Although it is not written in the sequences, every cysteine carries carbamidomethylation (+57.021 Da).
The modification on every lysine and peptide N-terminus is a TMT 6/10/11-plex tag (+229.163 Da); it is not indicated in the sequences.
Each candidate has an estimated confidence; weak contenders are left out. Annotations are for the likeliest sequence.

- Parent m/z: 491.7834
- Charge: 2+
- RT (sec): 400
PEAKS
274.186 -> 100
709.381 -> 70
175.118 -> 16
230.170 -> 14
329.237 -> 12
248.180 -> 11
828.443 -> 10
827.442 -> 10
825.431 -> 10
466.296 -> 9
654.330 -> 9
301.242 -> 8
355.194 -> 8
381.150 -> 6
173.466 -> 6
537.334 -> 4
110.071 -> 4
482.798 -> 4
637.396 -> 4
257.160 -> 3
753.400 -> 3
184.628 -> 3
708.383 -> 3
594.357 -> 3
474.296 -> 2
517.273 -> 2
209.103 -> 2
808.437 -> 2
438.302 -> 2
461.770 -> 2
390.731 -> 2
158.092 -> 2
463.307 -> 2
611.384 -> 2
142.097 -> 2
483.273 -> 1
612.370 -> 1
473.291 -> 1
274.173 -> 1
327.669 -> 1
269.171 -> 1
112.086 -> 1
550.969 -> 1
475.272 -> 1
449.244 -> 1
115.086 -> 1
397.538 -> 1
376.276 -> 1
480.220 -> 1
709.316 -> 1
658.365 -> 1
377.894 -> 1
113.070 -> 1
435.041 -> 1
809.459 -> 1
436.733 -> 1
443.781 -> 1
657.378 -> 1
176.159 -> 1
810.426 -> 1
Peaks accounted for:
175.12 y1
274.19 y2
517.27 y5
654.33 y6
327.67 y6++
329.24 b1
466.30 b2
537.33 b3
594.36 b4
709.38 b5
355.19 b5++
158.09 y1-NH3
257.16 y2-NH3
301.24 a1
438.30 a2
483.27 prec-NH3++
209.10 HA internal
381.15 HAGD internal
110.07 immonium H
112.09 immonium R-NH3
230.17 cleaved tag
Shortlist:
1) VHAGDVR: high
Modified residues: only the fixed ones
Molecular formula: C39[13C]4H72N13[15N]O12
Monoisotopic mass: 981.5559 Da
Precursor error: -3.7 ppm
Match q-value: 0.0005
Protein match: PB1 domain-containing protein (CTHT_0071400, G0SFM7)
Organism: Chaetomium thermophilum
Precursor neutral mass: 981.552 Da

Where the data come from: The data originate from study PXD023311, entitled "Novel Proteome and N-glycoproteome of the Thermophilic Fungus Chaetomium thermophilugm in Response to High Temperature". Sample source (organism): Thermochaetoides thermophila. The sample: strain: CGMCC 3.17990; material: mycelium; medium: CCM medium; time: 3 days growth; temperature: 30, 50 and 55 °C mixed in one TMT set; fraction: 14. Peptides were generated by digestion with trypsin. Note that the data were acquired on Q Exactive Plus with HCD fragmentation.